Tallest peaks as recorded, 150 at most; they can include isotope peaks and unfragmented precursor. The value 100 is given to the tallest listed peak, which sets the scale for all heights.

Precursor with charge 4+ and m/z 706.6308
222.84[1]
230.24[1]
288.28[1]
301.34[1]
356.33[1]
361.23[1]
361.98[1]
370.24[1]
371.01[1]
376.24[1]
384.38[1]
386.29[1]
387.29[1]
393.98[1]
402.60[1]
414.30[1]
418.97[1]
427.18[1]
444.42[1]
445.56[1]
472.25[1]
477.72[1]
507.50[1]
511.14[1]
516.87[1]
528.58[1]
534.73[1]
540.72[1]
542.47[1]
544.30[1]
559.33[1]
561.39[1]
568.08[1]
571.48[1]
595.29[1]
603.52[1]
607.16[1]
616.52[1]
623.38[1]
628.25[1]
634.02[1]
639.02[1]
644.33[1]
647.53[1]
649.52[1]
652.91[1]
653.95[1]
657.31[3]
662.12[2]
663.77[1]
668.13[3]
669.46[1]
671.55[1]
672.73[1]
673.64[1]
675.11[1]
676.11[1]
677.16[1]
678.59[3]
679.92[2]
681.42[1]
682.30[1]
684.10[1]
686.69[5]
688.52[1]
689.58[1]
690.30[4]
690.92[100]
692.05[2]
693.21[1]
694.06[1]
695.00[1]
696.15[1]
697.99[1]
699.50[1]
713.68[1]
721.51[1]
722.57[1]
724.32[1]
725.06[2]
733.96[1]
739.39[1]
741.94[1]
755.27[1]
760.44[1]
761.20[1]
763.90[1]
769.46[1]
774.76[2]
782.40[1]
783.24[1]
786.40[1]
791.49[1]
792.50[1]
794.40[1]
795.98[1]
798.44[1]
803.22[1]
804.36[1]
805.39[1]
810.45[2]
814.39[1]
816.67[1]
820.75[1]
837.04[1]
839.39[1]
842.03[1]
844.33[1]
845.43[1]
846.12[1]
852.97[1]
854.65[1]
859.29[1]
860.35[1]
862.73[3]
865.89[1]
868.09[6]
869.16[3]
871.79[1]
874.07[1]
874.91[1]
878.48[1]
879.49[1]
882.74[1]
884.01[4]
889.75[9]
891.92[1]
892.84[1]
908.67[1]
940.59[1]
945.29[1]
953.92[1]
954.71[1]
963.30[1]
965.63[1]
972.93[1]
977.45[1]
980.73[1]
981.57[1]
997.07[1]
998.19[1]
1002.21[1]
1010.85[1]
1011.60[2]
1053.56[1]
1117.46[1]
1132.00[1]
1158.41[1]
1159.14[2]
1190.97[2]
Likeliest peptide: no peptide assigned

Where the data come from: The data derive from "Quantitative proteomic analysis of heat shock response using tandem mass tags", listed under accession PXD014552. Sample source (organism): Saccharomyces cerevisiae. Recorded for this sample: run type: fraction series; method: TMT 2-plex, multinotch SPS-MS3, Orbitrap Fusion; fraction: super-fraction 7. The fragment scans are low resolution (about ±0.5 m/z).